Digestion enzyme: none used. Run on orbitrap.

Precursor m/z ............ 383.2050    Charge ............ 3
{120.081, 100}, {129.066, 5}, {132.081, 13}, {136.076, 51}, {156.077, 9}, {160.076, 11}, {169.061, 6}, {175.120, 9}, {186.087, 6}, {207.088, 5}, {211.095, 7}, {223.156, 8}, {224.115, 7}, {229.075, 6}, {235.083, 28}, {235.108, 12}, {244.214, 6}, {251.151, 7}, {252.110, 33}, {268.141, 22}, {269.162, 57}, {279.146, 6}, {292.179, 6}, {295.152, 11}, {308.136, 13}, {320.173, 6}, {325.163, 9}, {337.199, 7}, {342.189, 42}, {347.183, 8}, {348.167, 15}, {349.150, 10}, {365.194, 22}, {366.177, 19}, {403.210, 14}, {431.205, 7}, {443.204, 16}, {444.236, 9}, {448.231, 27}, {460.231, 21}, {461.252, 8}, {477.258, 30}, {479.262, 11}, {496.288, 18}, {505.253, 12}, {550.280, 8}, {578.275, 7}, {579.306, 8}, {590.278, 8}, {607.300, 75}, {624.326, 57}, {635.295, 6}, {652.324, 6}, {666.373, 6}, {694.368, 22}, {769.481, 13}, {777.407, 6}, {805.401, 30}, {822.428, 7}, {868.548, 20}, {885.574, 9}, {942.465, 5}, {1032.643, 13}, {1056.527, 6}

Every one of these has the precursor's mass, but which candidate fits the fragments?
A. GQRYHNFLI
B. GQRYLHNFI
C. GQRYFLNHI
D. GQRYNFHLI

Pick C, GQRYFLNHI. Matching b and y ions: 3 for A, 3 for B, 6 for C and 3 for D.

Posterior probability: 99%
Interpreted peaks: 120.08 = immonium F, 136.08 = immonium Y, 169.06 = b2-NH3, 186.09 = b2, 251.15 = y2-H2O, 269.16 = y2, 325.16 = b3-NH3, 342.19 = b3, 365.19 = y3-H2O, 366.18 = y3-NH3, 448.23 = internal QRY, 477.26 = a4, 479.26 = y4-NH3, 496.29 = y4, 505.25 = b4, 624.33 = a5, 635.30 = b5-NH3, 652.32 = b5